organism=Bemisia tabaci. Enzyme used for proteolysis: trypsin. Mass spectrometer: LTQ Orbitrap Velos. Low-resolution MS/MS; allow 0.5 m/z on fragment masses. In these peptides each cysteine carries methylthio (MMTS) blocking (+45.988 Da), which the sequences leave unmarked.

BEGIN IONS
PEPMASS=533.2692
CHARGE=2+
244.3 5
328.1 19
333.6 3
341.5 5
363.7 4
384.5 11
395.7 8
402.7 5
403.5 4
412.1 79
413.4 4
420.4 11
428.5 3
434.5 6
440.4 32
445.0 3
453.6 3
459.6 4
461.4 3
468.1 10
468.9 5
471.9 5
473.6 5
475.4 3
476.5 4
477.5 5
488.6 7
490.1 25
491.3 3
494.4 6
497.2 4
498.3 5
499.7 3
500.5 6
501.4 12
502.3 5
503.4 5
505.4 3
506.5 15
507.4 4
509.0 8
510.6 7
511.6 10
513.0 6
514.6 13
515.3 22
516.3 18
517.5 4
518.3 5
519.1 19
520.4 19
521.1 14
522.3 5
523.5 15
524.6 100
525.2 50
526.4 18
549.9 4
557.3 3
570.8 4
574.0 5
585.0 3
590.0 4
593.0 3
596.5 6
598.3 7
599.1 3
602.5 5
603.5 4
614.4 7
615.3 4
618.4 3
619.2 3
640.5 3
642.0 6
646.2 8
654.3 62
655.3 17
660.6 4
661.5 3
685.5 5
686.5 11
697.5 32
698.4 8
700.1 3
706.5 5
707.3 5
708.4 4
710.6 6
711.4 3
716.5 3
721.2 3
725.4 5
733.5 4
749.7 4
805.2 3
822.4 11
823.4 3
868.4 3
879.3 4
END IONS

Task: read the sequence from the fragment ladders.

Neutral mass 1064.524 Da (precursor m/z 533.2692, 2+).

y series, C-terminal residue first, counted from water plus a proton (19.018):
y(n) 420.4: +401.4 = a gap that this step does not resolve
y(n) 557.3: +136.9 = H
y(n) 654.3: +97.0 = P
y(n) 725.4: +71.1 = A
y(n) 822.4: +97.0 = P
y(n) 879.3: +56.9 = G
Delta (MH+ - last y): 186.2 = W

Beginning at a proton (1.007), read the b ions from the N-terminus:
b(n) 412.1: +411.1 = a gap that this step does not resolve
b(n) 646.2: +234.1 = possibly A + Y, or F + S, or H + P, or M(+15.99) + S (order not shown)
Last b -> MH+ - H2O (whole peptide): 401.3 = a gap that this step does not resolve

So far the sequence reads WGPAPH<401.4>, with masses in place of the unread parts.

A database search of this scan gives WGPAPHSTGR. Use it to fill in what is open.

- STGR: calculated 401.202, observed 401.4
Calculated mass 1064.515 Da; observed 1064.524 Da.

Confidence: 90%
Peak identities: b4+ (412.1) | y4+ (420.4) | y9++ (440.4) | p-H2O++ (524.6) | p-NH3++ (525.2) | y5+ (557.3) | b6+ (646.2) | y6+ (654.3) | y6+ iso1 (655.3) | y7+ (725.4) | y8+ (822.4) | y8+ iso1 (823.4) | y9+ (879.3)